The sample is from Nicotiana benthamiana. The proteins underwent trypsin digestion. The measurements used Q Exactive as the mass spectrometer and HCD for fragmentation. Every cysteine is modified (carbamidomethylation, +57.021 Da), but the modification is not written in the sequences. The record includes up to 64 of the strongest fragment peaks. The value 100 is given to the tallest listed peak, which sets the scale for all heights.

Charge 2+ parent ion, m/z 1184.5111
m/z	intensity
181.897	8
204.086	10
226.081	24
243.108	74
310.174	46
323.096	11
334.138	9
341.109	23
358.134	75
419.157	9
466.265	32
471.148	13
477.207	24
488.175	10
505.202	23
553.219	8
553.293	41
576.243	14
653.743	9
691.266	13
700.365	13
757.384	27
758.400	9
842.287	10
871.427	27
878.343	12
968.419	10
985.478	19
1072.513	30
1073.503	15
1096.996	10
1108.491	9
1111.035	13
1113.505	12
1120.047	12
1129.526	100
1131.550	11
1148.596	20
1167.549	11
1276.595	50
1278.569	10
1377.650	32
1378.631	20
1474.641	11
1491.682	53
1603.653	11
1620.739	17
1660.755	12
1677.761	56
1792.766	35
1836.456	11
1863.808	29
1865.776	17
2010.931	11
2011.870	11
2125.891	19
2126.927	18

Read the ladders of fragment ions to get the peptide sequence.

Precursor record: m/z 1184.5111 | charge 2+ | neutral mass 2367.008 Da.

Here is the y series, read from the C-terminus and starting from water plus a proton (19.018):
y2 310.174: +291.156 = possibly K + Y
y? 466.265: +156.091 = possibly R, or G + V
y? 553.293: +87.028 = S
y? 700.365: +147.072 = F
y? 757.384: +57.019 = G
y? 871.427: +114.043 = N
y? 985.478: +114.051 = N
y? 1072.513: +87.035 = S
y? 1129.526: +57.013 = G
y? 1276.595: +147.069 = F
y? 1377.650: +101.055 = T
y? 1491.682: +114.032 = N
y? 1620.739: +129.057 = E
y? 1677.761: +57.022 = G
y? 1863.808: +186.047 = possibly A + D, or E + G
y? 2125.891: +262.083 = possibly D + F, or M + M
Subtracting the last y ion from MH+: 242.12 = possibly E + L/I, or K + N

Reading from the N-terminal end, the b series starts at a proton (1.007):
b2 243.108: +242.101 = possibly N + Q
b3 358.134: +115.026 = D
b4 505.202: +147.068 = F
b5 576.243: +71.041 = A
b6 691.266: +115.023 = D

The steps fix (242.101 Da)DFADGENTFGSNNGFS(156.091 Da)(291.156 Da), where a mass stands for residues that they leave open.

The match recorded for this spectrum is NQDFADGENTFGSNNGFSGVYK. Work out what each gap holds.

NQ weighs 242.102, for the gap of 242.101.
GV weighs 156.090, for the gap of 156.091.
YK weighs 291.158, for the gap of 291.156.
The whole peptide comes to 2367.004 Da, against 2367.008 measured.

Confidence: 0.99
Peak assignments: 226.081 [b2-NH3], 243.108 [b2], 310.174 [y2], 334.138 [internal DFA], 341.109 [b3-NH3], 358.134 [b3], 466.265 [y4], 477.207 [a4], 488.175 [b4-NH3], 505.202 [b4], 553.293 [y5], 576.243 [b5], 691.266 [b6], 700.365 [y6], 757.384 [y7], 871.427 [y8], 985.478 [y9], 1072.513 [y10], 1129.526 [y11], 1276.595 [y12], 1377.650 [y13], 1474.641 [y14-NH3], 1491.682 [y14], 1620.739 [y15], 1677.761 [y16], 1792.766 [y17], 1863.808 [y18], 2125.891 [y20]